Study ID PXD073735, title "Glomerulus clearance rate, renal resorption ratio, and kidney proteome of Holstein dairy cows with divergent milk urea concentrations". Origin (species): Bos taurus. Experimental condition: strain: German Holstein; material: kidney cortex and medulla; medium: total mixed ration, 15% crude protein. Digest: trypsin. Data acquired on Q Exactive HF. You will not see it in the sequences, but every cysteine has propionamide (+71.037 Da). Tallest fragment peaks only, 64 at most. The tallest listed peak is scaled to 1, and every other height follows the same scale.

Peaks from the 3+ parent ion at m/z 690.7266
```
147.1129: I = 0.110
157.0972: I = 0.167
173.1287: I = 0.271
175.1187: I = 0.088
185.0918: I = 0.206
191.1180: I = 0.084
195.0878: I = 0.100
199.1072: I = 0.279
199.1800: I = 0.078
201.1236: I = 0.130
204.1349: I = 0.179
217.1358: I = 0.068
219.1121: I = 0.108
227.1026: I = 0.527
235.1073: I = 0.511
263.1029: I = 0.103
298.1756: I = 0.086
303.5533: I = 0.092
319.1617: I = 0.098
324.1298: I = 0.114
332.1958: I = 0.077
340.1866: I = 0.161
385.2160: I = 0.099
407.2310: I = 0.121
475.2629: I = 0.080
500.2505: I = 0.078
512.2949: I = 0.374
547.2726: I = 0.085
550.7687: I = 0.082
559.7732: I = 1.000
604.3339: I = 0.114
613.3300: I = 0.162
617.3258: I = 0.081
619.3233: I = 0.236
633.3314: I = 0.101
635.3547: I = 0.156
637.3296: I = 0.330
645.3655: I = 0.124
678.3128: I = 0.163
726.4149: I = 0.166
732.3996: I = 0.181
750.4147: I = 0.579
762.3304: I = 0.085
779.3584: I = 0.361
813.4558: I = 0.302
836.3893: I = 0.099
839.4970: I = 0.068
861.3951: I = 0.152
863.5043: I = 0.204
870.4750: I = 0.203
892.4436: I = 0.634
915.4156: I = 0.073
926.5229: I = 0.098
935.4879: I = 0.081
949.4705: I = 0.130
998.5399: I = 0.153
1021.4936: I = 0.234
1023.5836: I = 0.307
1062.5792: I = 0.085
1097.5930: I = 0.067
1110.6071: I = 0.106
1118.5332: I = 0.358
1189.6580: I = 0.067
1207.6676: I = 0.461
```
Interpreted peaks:
- 147.1129: y1 +K
- 385.2160: y3 +HT
- 500.2505: y4 +D
- 613.3300: y5 +I
- 726.4149: y6 +L
- 839.4970: y7 +L
- 926.5229: y8 +S
- 1023.5836: y9 +P
- 512.2949: y9^2
- 1110.6071: y10 +S
- 1207.6676: y11 +P
- 604.3339: y11^2
- 195.0878: b2 +GH
- 324.1298: b3 +E
- 219.1121: b4^2 +I
- 637.3296: b6 +TV
- 750.4147: b7 +L
- 863.5043: b8 +I
- 1189.6580: y11-18
- 619.3233: b6-18
- 732.3996: b7-18
- 298.1756: int IPS
Peptide call: GHEITVLIPSPSLLIDHTK - 99%
Chemical formula: C94H156N24O28
Precursor error: +2.8 ppm
Intensity explained: 34%
Bonds covered: 15 of 18
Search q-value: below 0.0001
Protein match: UDP-glucuronosyltransferase (MGC152010, A0A3Q1NB06)
Protein positions: 50-68
Organism: Bos taurus
Measured neutral mass: 2069.158 Da